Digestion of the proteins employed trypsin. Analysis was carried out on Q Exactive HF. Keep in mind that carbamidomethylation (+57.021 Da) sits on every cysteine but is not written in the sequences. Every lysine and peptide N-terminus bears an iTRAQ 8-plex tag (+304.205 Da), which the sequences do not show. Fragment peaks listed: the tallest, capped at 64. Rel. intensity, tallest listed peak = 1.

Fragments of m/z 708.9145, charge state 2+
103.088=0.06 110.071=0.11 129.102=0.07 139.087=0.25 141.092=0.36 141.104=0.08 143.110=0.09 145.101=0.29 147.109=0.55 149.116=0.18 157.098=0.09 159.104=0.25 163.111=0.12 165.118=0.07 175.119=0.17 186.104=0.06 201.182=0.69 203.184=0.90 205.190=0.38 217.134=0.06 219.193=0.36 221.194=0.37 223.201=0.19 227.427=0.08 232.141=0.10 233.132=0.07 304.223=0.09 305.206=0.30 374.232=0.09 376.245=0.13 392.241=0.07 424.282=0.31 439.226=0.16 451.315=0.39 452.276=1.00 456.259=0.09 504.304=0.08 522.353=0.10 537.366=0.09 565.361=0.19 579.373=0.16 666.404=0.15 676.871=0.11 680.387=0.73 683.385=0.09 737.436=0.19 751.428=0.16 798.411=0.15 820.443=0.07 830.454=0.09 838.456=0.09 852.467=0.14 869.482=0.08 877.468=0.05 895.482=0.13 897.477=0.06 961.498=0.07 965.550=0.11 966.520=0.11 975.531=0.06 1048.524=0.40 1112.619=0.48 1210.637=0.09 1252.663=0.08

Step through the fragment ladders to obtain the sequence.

Given a precursor m/z of 708.9145 and a charge of 2+, the neutral mass equals 1415.814 Da.

Reading the y ions from the C-terminus, with water plus a proton (19.018) as the start:
y1 451.315: +432.297 = K(+304.21)
y2 522.353: +71.038 = A
y3 579.373: +57.020 = G
y4 666.404: +87.031 = S
y5 737.436: +71.032 = A
y6 852.467: +115.031 = D
y7 965.550: +113.083 = L/I
From the end of the y ladder to the whole peptide (MH+): 451.27 = F with the terminal +304.21

b series | from N-terminus | start H+ (1.007):
b1 452.276: +451.269 = F with the terminal +304.21
b2 565.361: +113.085 = L/I
b3 680.387: +115.026 = D
b4 751.428: +71.041 = A
b5 838.456: +87.028 = S
b6 895.482: +57.026 = G
b7 966.520: +71.038 = A
Subtracting water and the last b ion from MH+: 432.29 = K(+304.21)

matched_peptide = FLDASGAK; calculated_mass = 1415.823 Da. Caveat: nothing in these steps tells L from I.

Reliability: very strong, 99%
Fragment ions: 424.282 is a1; 451.315 is y1; 452.276 is b1; 522.353 is y2; 537.366 is a2; 565.361 is b2; 579.373 is y3; 666.404 is y4; 680.387 is b3; 737.436 is y5; 751.428 is b4; 820.443 is b5-H2O; 838.456 is b5; 852.467 is y6; 877.468 is b6-H2O; 895.482 is b6; 965.550 is y7; 966.520 is b7